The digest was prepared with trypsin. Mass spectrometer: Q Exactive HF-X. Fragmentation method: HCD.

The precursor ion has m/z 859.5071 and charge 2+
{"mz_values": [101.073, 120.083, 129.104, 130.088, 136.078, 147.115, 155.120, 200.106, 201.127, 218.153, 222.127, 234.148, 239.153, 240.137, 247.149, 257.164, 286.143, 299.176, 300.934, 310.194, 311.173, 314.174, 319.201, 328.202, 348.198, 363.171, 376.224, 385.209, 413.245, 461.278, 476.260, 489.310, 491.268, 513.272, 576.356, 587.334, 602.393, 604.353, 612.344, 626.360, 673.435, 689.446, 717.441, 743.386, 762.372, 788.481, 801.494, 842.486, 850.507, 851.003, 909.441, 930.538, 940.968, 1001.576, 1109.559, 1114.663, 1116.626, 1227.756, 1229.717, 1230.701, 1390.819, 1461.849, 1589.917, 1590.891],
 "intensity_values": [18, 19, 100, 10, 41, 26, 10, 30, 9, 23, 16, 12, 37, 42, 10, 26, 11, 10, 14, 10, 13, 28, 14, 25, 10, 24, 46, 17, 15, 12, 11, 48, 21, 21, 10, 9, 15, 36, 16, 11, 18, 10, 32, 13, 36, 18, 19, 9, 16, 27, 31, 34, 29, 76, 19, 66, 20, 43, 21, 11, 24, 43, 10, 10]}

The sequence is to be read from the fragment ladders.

The 2+ precursor ion, m/z 859.5071, has neutral mass 1717.000 Da.

Reading from the C-terminal end, the y series starts at water plus a proton (19.018):
y1 147.115: +128.097 = K
y2 218.153: +71.038 = A
y3 319.201: +101.048 = T
y4 376.224: +57.023 = G
y5 489.310: +113.086 = L/I
y6 602.393: +113.083 = L/I
y7 673.435: +71.042 = A
y8 801.494: +128.059 = Q
y9 930.538: +129.044 = E
y10 1001.576: +71.038 = A
y11 1114.663: +113.087 = L/I
y12 1227.756: +113.093 = L/I
y13 1390.819: +163.063 = Y
y14 1461.849: +71.030 = A
y15 1589.917: +128.068 = Q
Going from the last y ion to the whole peptide (MH+): 128.09 = K

b series, N-terminal residue first, counted from a proton (1.007):
b2 257.164: +256.157 = a gap consistent with K + Q
b3 328.202: +71.038 = A
b4 491.268: +163.066 = Y
b5 604.353: +113.085 = L/I
b6 717.441: +113.088 = L/I
b7 788.481: +71.040 = A
b 1116.626: +328.145 = a gap, not read here
b 1229.717: +113.091 = L/I

Peptide: KQAYLLAEQAILGTAK | calculated mass: 1716.977 Da. The mass differences alone cannot distinguish L from I.

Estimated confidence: secure
Assignments:
ion	m/z
y1-H2O+	129.104
y10+	1001.576
y11+	1114.663
y5+	489.310
y4+	376.224
y12+	1227.756
y14+	1461.849
b2-NH3+	240.137
imm(Y)	136.078
b2-H2O+	239.153
b5+	604.353
y9+	930.538
b6+	717.441
int(QA)	200.106
int(LAE)	314.174
precursor-H2O++ 13C	851.003
y1+	147.115
b2+	257.164
b3+	328.202
y13+	1390.819
int(QAY)	363.171
y2+	218.153
b4+	491.268
b11+	1229.717
b10+	1116.626
y8+	801.494
imm(Q)	101.073
b7+	788.481
y7+	673.435
precursor-H2O++	850.507
y6+	602.393
y3+	319.201
b3-NH3+	311.173
int(QAYL)	476.260
y1-NH3+	130.088
a6+	689.446
int(AYL)	348.198
a5+	576.356
b3-H2O+	310.194
y15+	1589.917
y2-NH3+	201.127
Looks chimeric with: EKDQTDSLTGTYQSLFGEDQVSK/3 at m/z 859.42, with y2+ 234.148, y4+ 461.278, y7+ 762.372, y8+ 909.441, y10+ 1109.559